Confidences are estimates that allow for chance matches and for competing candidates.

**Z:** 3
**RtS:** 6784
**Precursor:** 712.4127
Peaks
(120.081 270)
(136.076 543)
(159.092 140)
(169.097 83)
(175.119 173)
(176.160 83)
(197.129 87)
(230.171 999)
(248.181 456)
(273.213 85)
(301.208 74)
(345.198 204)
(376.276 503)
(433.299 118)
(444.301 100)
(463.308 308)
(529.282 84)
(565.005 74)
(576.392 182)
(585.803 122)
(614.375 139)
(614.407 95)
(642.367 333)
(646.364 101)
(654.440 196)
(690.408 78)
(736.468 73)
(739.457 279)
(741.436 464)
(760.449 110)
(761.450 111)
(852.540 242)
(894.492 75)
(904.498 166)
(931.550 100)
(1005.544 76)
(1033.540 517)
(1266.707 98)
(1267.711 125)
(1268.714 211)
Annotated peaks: [(376.276, "y1"), (463.308, "y2"), (576.392, "y3"), (739.457, "y4"), (852.540, "y5"), (345.198, "b1"), (529.282, "b3"), (642.367, "b4"), (741.436, "b5"), (904.498, "b6"), (1033.540, "b7"), (585.803, "b8 2+"), (614.375, "a4"), (1005.544, "a7"), (136.076, "imm(Y)"), (230.171, "cleaved tag")]
Ranked matches:
1) (tmt)-DPSLVYEHLLYLSK(tmt) - 99%
Theoretical neutral mass: 2134.2080 Da
Explained intensity: 62%
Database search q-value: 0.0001
Source protein: Sperm-associated antigen 1 (Spag1, Q80ZX8)
Protein's organism: Mus musculus
Neutral mass: 2134.216 Da

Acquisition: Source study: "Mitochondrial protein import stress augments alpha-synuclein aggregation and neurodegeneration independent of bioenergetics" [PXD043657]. Species: Mus musculus. Triton X-100 insoluble spinal cord fraction, EasyPep trypsin/Lys-C digestion, TMT labelling, pooled, high-pH reversed-phase fractionation into 8 fractions, 135 min nanoLC gradient, Orbitrap Fusion Lumos, MS2 at 50k resolution. Experimental condition: material: spinal cord, Triton X-100 insoluble fraction; extract: 0.5% Triton X-100 insoluble fraction. Enzymatic digestion was performed using trypsin. Data acquired on Orbitrap Fusion Lumos.